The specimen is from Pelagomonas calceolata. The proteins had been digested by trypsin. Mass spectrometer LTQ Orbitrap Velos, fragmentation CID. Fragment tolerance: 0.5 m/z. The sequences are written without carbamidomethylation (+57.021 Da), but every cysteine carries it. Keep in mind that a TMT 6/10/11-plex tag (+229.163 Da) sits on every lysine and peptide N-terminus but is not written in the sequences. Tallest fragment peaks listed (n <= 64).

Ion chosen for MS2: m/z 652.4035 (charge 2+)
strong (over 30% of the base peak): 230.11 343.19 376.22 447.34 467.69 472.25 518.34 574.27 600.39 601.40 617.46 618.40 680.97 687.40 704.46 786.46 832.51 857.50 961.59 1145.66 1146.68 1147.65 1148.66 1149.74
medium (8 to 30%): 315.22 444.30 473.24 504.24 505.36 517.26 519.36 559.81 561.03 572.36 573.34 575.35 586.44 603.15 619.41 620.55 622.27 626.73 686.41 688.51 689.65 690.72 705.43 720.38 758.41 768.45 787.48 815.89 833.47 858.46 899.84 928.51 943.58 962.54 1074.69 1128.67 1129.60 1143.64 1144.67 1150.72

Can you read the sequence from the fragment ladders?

Precursor m/z 652.4035, charge 2+, neutral mass 1302.792 Da.

The y series goes from the C-terminus, and its starting value is water plus a proton (19.018):
y1 376.22: +357.20 = K(+229.16)
y2 447.34: +71.12 = A
y3 518.34: +71.00 = A
y4 617.46: +99.12 = V
y5 704.46: +87.00 = S
y6 832.51: +128.05 = Q
y7 961.59: +129.08 = E
Gap from the last y ion to MH+: 342.21 = L/I with the terminal +229.16

b ladder, read from the N-terminal end, beginning with a proton (1.007):
b1 343.19: +342.18 = L/I with the terminal +229.16
b2 472.25: +129.06 = E
b3 600.39: +128.14 = Q
b4 687.40: +87.01 = S
b5 786.46: +99.06 = V
b6 857.50: +71.04 = A
b7 928.51: +71.01 = A
MH+ less water exceeds the last b ion by 357.28, corresponding to K(+229.16)

Calculated mass 1302.791 Da; matched peptide LEQSVAAK. Caveat: nothing in these steps tells L from I.

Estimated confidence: 0.99
Ion assignments: a1 (315.22); b1 (343.19); y1 (376.22); a2 (444.30); y2 (447.34); b2 (472.25); b2 13C (473.24); y3 (518.34); y3 13C (519.36); a3 (572.36); b3 (600.39); y4 (617.46); y4 13C (618.40); y5-18 (686.41); b4 (687.40); b4 13C (688.51); y5 (704.46); y5 13C (705.43); b5-18 (768.45); b5 (786.46); b5 13C (787.48); y6 (832.51); y6 13C (833.47); b6 (857.50); b6 13C (858.46); b7 (928.51); y7-18 (943.58); y7 (961.59); y7 13C (962.54)